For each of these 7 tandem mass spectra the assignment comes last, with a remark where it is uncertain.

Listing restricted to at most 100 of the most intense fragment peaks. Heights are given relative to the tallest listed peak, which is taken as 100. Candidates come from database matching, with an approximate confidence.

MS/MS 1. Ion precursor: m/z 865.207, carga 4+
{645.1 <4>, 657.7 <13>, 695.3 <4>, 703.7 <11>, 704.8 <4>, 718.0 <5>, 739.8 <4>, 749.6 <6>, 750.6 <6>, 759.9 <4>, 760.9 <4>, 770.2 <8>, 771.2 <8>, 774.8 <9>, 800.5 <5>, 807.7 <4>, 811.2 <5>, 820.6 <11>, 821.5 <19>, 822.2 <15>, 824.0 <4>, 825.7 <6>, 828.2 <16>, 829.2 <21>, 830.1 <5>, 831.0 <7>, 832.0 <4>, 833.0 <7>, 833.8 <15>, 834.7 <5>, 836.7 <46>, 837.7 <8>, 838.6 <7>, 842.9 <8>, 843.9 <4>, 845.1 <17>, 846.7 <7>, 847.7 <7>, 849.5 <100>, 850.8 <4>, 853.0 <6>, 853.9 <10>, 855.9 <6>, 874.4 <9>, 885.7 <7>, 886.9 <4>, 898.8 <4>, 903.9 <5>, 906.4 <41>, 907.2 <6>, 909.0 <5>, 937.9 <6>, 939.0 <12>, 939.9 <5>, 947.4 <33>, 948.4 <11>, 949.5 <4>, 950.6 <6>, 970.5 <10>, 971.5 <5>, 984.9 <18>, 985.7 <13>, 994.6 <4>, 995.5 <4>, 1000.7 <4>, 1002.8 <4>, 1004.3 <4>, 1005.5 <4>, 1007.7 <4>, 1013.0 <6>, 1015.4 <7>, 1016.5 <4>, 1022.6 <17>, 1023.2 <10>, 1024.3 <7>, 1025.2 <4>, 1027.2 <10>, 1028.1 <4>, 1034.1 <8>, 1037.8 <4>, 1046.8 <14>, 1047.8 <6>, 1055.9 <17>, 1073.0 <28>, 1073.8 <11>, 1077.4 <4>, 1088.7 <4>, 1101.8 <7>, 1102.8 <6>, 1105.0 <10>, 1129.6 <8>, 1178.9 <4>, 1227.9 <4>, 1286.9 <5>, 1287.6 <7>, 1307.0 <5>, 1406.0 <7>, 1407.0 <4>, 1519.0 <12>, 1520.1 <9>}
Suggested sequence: DGSVSFRPTGSSQVLKPATLDLVTDHEILVM(ox)K at M+1
Reliability: 0.90
Next best: DGSVSFRPTGSSQ(deam)VLKPATLDLVTDHEILVM(ox)K (confidence 0.10)
Order not shown by the fragments: D1-T9, G10-V14, P17-A18, T19-D21, L22-I28, V30-K32
Fragment ions (first sequence): {"y16²⁺": 906.4, "b9": 947.4, "b21²⁺": 1073.0, "b28³⁺": 984.9, "b29³⁺": 1022.6, "y14²⁺": 822.2, "b9 13C": 948.4, "b14²⁺": 703.7, "y17²⁺": 970.5}

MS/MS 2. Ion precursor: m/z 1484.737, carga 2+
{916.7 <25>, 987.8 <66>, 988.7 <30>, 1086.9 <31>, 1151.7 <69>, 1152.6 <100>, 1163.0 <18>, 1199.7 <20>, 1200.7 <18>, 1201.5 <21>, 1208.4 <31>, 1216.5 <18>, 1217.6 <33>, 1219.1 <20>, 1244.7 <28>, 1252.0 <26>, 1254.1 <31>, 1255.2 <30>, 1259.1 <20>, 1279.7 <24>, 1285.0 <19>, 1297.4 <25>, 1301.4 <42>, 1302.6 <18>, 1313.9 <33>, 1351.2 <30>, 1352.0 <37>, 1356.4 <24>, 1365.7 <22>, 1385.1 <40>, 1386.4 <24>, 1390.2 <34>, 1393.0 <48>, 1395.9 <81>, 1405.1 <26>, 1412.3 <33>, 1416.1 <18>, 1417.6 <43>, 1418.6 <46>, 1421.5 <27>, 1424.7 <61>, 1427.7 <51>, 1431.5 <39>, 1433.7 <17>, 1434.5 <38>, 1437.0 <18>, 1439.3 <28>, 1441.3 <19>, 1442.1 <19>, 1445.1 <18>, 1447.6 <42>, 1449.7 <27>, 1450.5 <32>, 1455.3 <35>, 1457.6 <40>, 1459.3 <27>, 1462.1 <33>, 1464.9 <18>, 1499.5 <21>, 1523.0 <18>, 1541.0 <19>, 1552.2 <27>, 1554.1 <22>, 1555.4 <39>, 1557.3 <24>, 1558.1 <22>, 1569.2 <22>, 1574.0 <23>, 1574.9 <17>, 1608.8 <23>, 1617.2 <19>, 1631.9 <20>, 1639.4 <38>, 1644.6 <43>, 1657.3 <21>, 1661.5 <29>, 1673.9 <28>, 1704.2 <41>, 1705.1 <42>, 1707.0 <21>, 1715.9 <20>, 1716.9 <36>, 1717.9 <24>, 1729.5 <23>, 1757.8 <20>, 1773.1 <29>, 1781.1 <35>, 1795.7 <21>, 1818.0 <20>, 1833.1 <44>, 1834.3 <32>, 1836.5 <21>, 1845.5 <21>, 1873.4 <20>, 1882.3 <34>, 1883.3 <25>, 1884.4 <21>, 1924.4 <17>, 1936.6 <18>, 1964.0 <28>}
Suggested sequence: AGFYDIGIGAGLESMTANLVAWEGSVNPK at M+1
Reliability: 0.60
Next best: none in contention
Fragment ions: {"y9": 987.8, "y17": 1833.1, "y16 13C": 1705.1, "y16": 1704.2, "y13": 1385.1, "b14": 1352.0, "b19": 1882.3, "y12": 1313.9, "y17 13C": 1834.3, "y10": 1086.9, "y9 13C": 988.7, "b19 13C": 1883.3, "y8": 916.7, "y15": 1617.2, "b15-H2O": 1464.9}

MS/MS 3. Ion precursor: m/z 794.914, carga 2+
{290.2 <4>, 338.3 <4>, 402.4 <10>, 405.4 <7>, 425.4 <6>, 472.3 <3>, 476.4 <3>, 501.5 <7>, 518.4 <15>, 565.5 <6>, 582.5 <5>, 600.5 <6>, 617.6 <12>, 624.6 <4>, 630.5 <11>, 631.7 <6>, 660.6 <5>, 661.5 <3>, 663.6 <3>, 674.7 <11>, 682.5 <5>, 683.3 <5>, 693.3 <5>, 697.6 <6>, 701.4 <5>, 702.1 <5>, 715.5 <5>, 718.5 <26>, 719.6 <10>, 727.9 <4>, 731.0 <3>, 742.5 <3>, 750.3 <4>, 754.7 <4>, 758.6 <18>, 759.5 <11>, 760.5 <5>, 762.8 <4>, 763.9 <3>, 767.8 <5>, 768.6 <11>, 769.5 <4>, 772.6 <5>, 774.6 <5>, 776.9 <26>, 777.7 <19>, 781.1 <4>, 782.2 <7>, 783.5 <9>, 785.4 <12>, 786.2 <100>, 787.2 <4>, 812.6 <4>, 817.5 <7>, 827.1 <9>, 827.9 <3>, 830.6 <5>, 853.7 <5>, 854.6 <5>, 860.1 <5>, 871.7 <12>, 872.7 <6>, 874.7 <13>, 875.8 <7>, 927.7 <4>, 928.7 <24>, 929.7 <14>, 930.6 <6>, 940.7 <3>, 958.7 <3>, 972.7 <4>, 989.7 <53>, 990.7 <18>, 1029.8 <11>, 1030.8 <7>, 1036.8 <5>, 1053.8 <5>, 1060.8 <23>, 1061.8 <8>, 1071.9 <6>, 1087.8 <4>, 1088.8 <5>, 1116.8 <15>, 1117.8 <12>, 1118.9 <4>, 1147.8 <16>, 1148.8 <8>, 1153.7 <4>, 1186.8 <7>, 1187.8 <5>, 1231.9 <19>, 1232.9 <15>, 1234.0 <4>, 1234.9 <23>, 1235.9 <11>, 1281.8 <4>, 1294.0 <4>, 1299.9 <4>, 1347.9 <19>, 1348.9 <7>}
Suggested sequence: QILSSAN(deam)GVTVIDDR
Reliability: 0.99
Next best: none in contention
Taxon: Selaginella moellendorffii | Order not shown by the fragments: Q1-I2, D14-R15
Fragment ions: {"p-H2O²⁺": 786.2, "y9": 989.7, "y6": 718.5, "y12": 1234.9, "y10": 1060.8, "y13": 1347.9, "y9 13C": 990.7, "y11": 1147.8, "y4": 518.4, "y8": 874.7, "b9": 871.7, "y5": 617.6, "y13²⁺": 674.7, "y12 13C": 1235.9, "y6 13C": 719.6, "y10 13C": 1061.8, "y11 13C": 1148.8, "y13 13C": 1348.9, "y3": 405.4, "y8 13C": 875.8, "b4-NH3": 425.4, "b9 13C": 872.7, "b11": 1071.9, "b7-H2O": 697.6, "b8": 772.6, "b7": 715.5, "b9-NH3": 854.6, "b11-H2O": 1053.8, "b6-H2O": 582.5, "b9-H2O": 853.7, "b13": 1299.9, "b13-H2O": 1281.8, "b10": 972.7, "b8-H2O": 754.7}

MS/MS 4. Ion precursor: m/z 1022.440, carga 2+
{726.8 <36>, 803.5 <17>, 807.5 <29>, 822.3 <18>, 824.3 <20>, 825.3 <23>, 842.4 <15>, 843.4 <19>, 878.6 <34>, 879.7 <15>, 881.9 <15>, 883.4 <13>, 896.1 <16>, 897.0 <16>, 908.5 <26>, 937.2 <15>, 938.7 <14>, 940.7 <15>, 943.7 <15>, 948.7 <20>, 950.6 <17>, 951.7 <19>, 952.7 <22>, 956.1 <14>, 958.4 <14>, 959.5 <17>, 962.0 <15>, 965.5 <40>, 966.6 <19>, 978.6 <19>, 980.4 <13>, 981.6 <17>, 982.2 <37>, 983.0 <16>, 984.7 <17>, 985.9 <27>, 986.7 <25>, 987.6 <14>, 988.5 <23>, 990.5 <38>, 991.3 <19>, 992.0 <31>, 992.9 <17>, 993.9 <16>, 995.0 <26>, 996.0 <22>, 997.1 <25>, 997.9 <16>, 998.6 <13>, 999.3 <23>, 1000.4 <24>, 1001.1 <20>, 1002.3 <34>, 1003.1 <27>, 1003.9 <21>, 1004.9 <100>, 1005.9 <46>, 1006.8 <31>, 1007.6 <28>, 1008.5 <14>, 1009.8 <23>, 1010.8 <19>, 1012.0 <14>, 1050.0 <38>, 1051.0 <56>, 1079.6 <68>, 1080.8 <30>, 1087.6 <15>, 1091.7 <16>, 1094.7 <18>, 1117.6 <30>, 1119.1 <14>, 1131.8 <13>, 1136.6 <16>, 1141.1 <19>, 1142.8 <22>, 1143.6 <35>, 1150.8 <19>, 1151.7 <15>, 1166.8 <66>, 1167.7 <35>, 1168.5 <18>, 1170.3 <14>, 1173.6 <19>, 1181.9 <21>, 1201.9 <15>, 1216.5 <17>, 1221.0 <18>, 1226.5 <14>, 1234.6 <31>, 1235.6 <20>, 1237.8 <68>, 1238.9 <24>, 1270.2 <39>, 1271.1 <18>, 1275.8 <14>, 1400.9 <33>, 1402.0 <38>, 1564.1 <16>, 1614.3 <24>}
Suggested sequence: M(ox)AFDYYASGAEDQW(diox)TLK
Reliability: 0.80
Next best: none in contention
Fragment ions: {"y11": 1237.8, "y9": 1079.6, "y10": 1166.8, "b8": 965.5, "y10 13C": 1167.7, "b7": 878.6, "y12": 1400.9, "y9 13C": 1080.8, "b6": 807.5, "y11 13C": 1238.9, "y7": 951.7, "b8 13C": 966.6, "b7 13C": 879.7}

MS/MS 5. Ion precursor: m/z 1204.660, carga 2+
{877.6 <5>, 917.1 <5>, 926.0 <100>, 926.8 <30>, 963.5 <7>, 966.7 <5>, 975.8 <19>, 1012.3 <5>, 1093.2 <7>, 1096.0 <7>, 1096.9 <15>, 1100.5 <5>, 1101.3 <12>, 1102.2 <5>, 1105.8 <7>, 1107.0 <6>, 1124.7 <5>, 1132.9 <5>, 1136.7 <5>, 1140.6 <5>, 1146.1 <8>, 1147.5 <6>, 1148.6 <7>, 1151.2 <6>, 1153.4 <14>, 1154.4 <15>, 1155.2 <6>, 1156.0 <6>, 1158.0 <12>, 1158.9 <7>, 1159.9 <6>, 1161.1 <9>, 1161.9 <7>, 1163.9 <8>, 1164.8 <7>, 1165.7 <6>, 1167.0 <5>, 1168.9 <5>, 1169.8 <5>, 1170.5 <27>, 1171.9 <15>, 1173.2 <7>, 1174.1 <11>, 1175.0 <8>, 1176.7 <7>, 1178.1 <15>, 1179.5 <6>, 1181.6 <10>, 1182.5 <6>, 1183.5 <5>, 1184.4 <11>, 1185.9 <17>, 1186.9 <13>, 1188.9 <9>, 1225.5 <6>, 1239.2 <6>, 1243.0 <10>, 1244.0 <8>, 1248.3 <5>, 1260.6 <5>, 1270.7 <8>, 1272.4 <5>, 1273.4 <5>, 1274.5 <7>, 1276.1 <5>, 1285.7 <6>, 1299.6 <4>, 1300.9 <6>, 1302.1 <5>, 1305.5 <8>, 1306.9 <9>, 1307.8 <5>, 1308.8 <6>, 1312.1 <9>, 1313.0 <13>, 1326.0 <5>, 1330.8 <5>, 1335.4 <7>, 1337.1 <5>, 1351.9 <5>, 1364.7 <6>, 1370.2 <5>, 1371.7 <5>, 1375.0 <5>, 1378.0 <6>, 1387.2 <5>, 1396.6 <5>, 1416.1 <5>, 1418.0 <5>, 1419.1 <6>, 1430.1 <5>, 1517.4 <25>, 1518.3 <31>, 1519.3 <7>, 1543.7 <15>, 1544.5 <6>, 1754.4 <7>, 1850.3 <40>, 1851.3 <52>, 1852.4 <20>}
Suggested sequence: unassigned

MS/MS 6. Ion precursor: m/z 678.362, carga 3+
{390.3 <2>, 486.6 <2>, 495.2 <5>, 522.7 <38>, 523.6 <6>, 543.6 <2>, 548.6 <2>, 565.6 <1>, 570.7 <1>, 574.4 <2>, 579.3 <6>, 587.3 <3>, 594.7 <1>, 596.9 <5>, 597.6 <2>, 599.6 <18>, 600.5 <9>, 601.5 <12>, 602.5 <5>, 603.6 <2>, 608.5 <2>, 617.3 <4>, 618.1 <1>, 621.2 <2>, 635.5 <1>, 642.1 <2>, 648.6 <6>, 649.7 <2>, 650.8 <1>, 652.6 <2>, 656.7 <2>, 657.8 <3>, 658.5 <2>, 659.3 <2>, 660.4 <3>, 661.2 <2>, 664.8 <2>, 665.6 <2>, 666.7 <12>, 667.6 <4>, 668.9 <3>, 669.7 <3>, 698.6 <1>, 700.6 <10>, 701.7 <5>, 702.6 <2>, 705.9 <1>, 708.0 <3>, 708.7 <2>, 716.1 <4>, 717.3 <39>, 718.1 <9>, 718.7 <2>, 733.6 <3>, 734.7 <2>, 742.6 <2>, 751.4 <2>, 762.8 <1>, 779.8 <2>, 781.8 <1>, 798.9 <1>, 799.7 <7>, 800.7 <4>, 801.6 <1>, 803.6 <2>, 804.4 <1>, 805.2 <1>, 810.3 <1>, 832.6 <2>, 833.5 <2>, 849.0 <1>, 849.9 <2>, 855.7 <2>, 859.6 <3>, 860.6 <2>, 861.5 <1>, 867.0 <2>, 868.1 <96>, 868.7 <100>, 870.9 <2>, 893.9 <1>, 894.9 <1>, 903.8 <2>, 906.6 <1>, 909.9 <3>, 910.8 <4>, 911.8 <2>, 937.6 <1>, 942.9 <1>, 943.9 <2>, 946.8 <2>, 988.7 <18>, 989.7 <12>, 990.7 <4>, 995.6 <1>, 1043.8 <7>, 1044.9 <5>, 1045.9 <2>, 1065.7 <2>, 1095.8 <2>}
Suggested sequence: KNLGWPYEPFVVPEEVK at M+2
Reliability: 0.90
Next best: none in contention
Order not shown by the fragments: K1-W5, P6-Y7, P9-F10, P13-K17
Fragment ions: {"y12²⁺": 717.3, "y9²⁺": 522.7, "b8": 988.7, "b5": 599.6, "y5": 601.5, "b11²⁺": 666.7, "b8 13C": 989.7, "y6": 700.6, "b5 13C": 600.5, "y9": 1043.8, "y7": 799.7, "y6 13C": 701.7, "y5 13C": 602.5, "y9 13C": 1044.9, "b12²⁺": 716.1, "y7 13C": 800.7, "b7": 859.6, "b7 13C": 860.6}

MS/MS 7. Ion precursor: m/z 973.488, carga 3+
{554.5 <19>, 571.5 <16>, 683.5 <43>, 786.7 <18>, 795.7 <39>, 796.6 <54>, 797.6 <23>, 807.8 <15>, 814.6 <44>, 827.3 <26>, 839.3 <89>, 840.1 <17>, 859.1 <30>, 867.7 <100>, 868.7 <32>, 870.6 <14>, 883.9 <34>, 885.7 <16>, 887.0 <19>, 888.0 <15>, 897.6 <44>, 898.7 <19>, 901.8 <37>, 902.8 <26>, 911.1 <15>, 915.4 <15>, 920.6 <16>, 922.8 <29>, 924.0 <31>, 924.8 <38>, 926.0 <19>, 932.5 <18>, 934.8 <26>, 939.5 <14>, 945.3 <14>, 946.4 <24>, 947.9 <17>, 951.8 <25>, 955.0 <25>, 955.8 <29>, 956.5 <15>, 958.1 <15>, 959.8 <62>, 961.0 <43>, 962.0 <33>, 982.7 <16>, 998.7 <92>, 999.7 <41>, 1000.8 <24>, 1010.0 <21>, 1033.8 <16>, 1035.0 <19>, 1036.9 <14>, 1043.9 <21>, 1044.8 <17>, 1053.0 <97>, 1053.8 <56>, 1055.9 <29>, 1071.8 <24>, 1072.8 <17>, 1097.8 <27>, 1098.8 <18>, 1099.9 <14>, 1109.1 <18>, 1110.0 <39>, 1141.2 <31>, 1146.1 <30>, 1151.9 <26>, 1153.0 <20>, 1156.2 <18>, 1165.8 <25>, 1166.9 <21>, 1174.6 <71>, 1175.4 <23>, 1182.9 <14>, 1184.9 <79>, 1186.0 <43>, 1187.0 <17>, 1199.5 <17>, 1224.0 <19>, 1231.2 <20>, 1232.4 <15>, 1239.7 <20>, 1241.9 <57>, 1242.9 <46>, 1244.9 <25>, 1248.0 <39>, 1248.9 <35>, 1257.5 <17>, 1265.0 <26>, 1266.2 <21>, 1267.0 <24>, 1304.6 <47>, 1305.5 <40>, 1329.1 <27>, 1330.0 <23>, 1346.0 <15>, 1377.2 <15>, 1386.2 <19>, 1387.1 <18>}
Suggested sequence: ATDVALGWSVALGSPFTFVTTLEDEYK at M+1
Reliability: 0.99
Next best: none in contention
Order not shown by the fragments: A1-L6, G7-W8, S9-V10, P15-F16, D24-K27
Fragment ions: {"y15²⁺": 867.7, "y8": 998.7, "y14²⁺": 839.3, "b12": 1184.9, "y17²⁺": 959.8, "b13": 1241.9, "y6": 796.6, "b13 13C": 1242.9, "y7": 897.6, "b8": 814.6, "y5": 683.5, "b12 13C": 1186.0, "y8 13C": 999.7, "y13²⁺": 795.7, "y16²⁺": 924.0, "y9": 1097.8, "y10": 1244.9, "b11": 1071.8, "y6 13C": 797.6, "y7 13C": 898.7, "y4": 554.5, "y9 13C": 1098.8, "b11 13C": 1072.8, "b10-H2O": 982.7, "b6": 571.5, "y11": 1346.0, "b18²⁺": 911.1, "b23²⁺": 1182.9}

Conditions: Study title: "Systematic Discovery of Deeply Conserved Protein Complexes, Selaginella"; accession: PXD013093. Sample organism: Selaginella moellendorffii. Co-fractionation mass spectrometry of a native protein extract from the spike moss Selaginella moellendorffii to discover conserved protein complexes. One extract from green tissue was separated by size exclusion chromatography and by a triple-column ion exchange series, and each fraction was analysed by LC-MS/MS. The sample was digested using trypsin. The mass spectrometer used for acquisition was Orbitrap Fusion Lumos. Fragments were measured at unit resolution, so match them within 0.5 m/z.